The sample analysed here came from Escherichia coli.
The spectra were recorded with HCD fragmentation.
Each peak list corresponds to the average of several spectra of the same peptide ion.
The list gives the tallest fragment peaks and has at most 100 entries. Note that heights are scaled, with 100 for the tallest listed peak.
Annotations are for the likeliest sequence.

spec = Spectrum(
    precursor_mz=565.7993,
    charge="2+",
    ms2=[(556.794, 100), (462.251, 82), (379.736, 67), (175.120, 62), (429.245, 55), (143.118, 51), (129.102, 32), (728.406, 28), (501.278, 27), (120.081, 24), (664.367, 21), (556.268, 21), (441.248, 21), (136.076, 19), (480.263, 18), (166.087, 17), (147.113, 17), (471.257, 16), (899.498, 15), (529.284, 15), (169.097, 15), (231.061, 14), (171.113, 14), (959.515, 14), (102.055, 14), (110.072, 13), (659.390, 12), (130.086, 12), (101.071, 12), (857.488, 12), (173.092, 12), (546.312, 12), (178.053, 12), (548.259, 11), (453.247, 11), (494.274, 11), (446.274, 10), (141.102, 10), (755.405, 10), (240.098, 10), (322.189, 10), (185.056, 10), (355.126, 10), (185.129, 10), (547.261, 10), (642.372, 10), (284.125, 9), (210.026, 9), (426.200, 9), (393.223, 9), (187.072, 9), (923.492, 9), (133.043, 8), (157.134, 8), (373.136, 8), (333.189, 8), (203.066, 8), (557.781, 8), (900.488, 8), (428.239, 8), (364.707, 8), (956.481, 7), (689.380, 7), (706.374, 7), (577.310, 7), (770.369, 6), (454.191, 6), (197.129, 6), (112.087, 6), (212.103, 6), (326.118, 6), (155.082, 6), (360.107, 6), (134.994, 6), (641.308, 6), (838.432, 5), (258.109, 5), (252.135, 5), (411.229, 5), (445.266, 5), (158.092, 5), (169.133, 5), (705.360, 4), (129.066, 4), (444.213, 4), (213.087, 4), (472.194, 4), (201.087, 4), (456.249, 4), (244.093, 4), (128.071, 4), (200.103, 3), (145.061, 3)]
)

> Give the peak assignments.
{"175.120": "y_1 +R", "445.266": "y_4 +GGR", "546.312": "y_5 +T", "659.390": "y_6 +L", "379.736": "y_7++ +V", "501.278": "y_10++ +GAD", "187.072": "b_2 +EG", "258.109": "b_3 +A", "373.136": "b_4 +D", "956.481": "b_10", "158.092": "y_1-NH3", "428.239": "y_4-NH3", "529.284": "y_5-NH3", "642.372": "y_6-NH3", "240.098": "b_3-H2O", "355.126": "b_4-H2O", "454.191": "b_5-H2O", "102.055": "a_1", "556.794": "parent-H2O++", "244.093": "internal-GAD", "112.087": "R-NH3 immonium"}

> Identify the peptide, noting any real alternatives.
EGADVLTGGRR
Confidence: 99%